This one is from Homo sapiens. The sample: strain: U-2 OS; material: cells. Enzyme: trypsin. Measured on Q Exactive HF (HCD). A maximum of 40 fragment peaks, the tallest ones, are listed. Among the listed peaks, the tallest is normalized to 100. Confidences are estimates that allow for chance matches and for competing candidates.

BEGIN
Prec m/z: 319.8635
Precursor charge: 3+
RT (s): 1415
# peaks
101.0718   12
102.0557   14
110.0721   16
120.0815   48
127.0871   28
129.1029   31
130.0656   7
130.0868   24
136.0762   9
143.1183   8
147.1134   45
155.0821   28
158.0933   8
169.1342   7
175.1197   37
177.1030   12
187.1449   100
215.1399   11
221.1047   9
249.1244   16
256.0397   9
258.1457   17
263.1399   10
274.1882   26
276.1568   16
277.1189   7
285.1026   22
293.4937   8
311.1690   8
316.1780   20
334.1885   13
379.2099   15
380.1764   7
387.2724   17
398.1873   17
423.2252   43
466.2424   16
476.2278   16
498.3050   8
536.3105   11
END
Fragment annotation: 175.1197 [y1 +R], 274.1882 [y2 +V], 387.2724 [y3 +I], 158.0933 [y1-NH3], 498.3050 [y4-H2O], 334.1885 [b6-NH3++], 102.0557 [E immonium]
Proposed sequence: KIEAEIVR, probability 90%
Monoisotopic mass: 956.5655 Da | Precursor mass error: +3.3 ppm | Intensity explained: 16% | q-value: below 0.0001 | Source protein: Sphingosine-1-phosphate lyase 1 (SGPL1, O95470) | Protein positions: 183-190 | Organism: Homo sapiens | Neutral mass: 956.569 Da